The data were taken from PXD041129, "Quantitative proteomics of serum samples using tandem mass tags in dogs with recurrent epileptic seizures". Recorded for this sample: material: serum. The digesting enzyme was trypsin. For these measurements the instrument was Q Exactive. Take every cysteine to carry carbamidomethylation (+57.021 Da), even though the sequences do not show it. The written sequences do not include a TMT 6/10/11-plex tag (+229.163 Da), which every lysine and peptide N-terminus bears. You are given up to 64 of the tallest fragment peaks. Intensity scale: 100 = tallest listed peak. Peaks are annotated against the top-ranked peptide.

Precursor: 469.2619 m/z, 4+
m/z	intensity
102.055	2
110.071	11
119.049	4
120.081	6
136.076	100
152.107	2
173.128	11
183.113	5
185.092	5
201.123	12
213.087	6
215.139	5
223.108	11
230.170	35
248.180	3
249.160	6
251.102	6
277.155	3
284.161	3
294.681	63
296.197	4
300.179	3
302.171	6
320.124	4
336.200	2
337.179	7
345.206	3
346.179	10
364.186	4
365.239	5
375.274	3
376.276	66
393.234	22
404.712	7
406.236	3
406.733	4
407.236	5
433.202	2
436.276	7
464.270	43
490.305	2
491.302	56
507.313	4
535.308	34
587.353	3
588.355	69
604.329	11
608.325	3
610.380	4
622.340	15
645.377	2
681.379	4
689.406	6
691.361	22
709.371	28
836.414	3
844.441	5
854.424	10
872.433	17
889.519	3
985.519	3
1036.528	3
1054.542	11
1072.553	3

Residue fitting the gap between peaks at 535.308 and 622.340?
With a residue mass of 87.032, serine (S) matches the gap of 87.032.

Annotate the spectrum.
y_1 = 376.276, y_2 = 491.302, y_3 = 588.355, y_3++ = 294.681, y_4 = 689.406, y_4++ = 345.206, y_6 = 889.519, b_1 = 393.234, b_2 = 464.270, b_3 = 535.308, b_4 = 622.340, b_5 = 709.371, b_6 = 872.433, b_7 = 985.519, b_8 = 1072.553, y_4-H2O++ = 336.200, b_4-H2O = 604.329, b_5-H2O = 691.361, b_6-H2O = 854.424, b_8-H2O = 1054.542, a_1 = 365.239, a_2 = 436.276, a_3 = 507.313, a_5 = 681.379, a_6 = 844.441, LS-CO internal = 173.128, LS-H2O internal = 183.113, PD-CO internal = 185.092, LS internal = 201.123, PD internal = 213.087, LT internal = 215.139, SY-CO internal = 223.108, YL-CO internal = 249.160, SY internal = 251.102, YL internal = 277.155, SLT-H2O internal = 284.161, SLT internal = 302.171, SYL-H2O internal = 346.179, SYL internal = 364.186, imm Y = 136.076, tag ion = 230.170

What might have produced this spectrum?
1) YAASSYLSLTPDK - 0.99